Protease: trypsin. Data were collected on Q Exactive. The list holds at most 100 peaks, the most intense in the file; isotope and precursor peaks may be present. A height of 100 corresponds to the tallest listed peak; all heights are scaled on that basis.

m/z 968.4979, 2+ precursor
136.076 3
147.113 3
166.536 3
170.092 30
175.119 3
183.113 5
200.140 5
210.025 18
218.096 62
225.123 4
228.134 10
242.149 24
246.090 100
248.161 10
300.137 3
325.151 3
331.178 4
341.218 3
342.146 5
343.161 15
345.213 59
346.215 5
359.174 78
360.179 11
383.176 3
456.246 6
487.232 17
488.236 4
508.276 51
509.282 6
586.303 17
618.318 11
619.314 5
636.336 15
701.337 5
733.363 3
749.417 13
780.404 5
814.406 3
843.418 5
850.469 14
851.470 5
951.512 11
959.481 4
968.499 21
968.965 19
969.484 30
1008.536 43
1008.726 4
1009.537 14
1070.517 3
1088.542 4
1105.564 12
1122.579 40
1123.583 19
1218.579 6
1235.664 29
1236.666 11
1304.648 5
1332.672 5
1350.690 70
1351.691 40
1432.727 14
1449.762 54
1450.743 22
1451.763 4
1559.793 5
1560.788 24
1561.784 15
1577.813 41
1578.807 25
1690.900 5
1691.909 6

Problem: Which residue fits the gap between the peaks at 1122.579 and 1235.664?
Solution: Subtraction gives 113.085, which matches the residue mass of leucine or isoleucine (L/I) (113.084).

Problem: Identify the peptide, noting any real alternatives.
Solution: NMIQVDLNGTTLQYPTK
Chance of being right: 0.99
Next best: none

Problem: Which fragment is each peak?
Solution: {"136.08": "immonium Y", "147.11": "y1", "200.14": "internal QV-CO", "218.10": "a2", "228.13": "internal QV", "242.15": "internal IQ", "246.09": "b2", "248.16": "y2", "331.18": "a3", "341.22": "internal IQV", "342.15": "b3-NH3", "343.16": "internal QVD", "345.21": "y3", "346.22": "y3+i", "359.17": "b3", "360.18": "b3+i", "456.25": "internal IQVD", "487.23": "b4", "488.24": "b4+i", "508.28": "y4", "509.28": "y4+i", "586.30": "b5", "618.32": "y5-H2O", "619.31": "y5-NH3", "636.34": "y5", "749.42": "y6", "780.40": "y14-H2O²⁺", "814.41": "b7", "850.47": "y7", "851.47": "y7+i", "951.51": "y8", "959.48": "parent-H2O²⁺", "968.50": "parent²⁺", "1008.54": "y9", "1009.54": "y9+i", "1105.56": "y10-NH3", "1122.58": "y10", "1123.58": "y10+i", "1235.66": "y11", "1236.67": "y11+i", "1332.67": "y12-H2O", "1350.69": "y12", "1351.69": "y12+i", "1432.73": "y13-NH3", "1449.76": "y13", "1559.79": "y14-H2O", "1560.79": "y14-NH3", "1561.78": "y14-NH3+i", "1577.81": "y14", "1578.81": "y14+i", "1690.90": "y15", "1691.91": "y15+i"}

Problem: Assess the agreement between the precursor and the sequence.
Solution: The theoretical m/z is 968.4959, which gives an error of +2.1 ppm.

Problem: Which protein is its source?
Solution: Small ribosomal subunit protein uS5 (rpsE, Q9HWF2), residues 71 to 87.

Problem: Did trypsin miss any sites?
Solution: None.

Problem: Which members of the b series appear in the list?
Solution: b2, b3, b4, b5 and b7.